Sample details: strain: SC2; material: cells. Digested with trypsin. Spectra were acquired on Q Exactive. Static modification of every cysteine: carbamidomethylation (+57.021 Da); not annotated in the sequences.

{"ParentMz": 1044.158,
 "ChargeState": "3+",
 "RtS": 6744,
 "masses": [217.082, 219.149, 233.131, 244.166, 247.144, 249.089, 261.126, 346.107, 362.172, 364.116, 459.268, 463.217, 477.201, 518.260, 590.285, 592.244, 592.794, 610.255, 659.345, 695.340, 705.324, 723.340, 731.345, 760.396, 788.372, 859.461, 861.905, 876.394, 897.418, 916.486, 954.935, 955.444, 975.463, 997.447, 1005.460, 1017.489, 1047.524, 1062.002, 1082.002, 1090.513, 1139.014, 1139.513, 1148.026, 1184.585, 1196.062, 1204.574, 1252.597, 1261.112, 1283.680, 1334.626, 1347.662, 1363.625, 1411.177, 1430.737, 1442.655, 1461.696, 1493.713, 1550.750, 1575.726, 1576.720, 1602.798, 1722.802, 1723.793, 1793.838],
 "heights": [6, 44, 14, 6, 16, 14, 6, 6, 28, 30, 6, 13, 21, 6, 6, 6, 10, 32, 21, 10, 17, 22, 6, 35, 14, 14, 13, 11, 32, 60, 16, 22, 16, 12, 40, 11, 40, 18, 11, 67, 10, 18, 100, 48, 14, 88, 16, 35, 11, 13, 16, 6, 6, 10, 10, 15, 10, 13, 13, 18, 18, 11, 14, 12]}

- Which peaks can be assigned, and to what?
  217.08 internal-DT, 219.15 a2, 233.13 internal-M[Oxidation]I-CO, 247.14 b2, 249.09 internal-TM[Oxidation], 261.13 internal-M[Oxidation]I, 346.11 internal-DTM[Oxidation]-H2O, 362.17 b3, 364.12 internal-DTM[Oxidation], 459.27 y4, 463.22 b4, 477.20 internal-DTM[Oxidation]I, 592.24 b5-H2O, 592.79 y11^2, 610.26 b5, 659.35 y6, 695.34 a6, 705.32 b6-H2O, 723.34 b6, 731.35 y13^2, 760.40 y7, 788.37 y14^2, 859.46 y8, 861.91 y15^2, 897.42 y16^2, 916.49 y9, 954.94 y17^2, 955.44 y17^2 13C, 1005.46 y18^2, 1047.52 y10, 1062.00 y19^2, 1082.00 y20-NH3^2, 1090.51 y20^2, 1139.01 y21-H2O^2, 1139.51 y21-NH3^2, 1148.03 y21^2, 1184.59 y11, 1196.06 y22-NH3^2, 1204.57 y22^2, 1252.60 y23-NH3^2, 1261.11 y23^2, 1334.63 y24^2, 1347.66 y12, 1442.66 y26^2, 1461.70 y13, 1575.73 y14, 1576.72 y14 13C, 1722.80 y15, 1723.79 y15 13C, 1793.84 y16

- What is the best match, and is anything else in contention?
  FVDTM[Oxidation]IIDGLTDAFNNYHMGVTAENVAR, 99%

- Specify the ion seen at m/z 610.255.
  The signal at m/z 610.255 corresponds to b5, namely the first 5 residues (FVDTM), charge 1+.

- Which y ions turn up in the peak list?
  y4, y6, y7, y8, y9, y10, y11, y12, y13, y14, y15, y16, y17, y18, y19, y20, y21, y22, y23, y24 and y26.

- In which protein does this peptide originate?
  Acetyl-CoA C-acetyltransferase (F7D13_03975, A0ABX6EH20, Methylocystis rosea), residues 138 to 165; number of other genes with the same peptide: 1.